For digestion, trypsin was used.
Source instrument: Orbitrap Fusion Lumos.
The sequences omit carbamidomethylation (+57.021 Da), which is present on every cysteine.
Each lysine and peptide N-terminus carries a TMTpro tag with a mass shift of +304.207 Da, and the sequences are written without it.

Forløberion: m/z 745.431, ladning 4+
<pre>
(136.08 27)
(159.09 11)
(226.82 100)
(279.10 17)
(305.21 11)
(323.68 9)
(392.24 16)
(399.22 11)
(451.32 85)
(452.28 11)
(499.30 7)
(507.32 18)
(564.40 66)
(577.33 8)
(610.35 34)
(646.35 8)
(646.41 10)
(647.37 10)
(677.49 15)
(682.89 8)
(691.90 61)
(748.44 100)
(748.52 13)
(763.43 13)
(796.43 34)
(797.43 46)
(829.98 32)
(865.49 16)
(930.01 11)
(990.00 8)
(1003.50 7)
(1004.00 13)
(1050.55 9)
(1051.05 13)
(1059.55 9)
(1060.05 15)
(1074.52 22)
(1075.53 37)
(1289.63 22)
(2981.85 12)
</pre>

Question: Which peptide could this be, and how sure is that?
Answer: KFEPNSALYAEDSGLALLK
Posterior probability: 99%

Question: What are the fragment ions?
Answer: 136.08 = Imm-Y, 305.21 = whole tag, 451.32 = y1, 507.32 = b3++, 564.40 = y2, 647.37 = b6-H2O++, 677.49 = y3, 682.89 = b7-H2O++, 691.90 = b7++, 748.44 = b8++, 748.52 = y4, 829.98 = b9++, 865.49 = b10++, 930.01 = b11++, 1050.55 = b14-H2O++, 1051.05 = b14-NH3++, 1059.55 = b14++, 1060.05 = b14++ 13C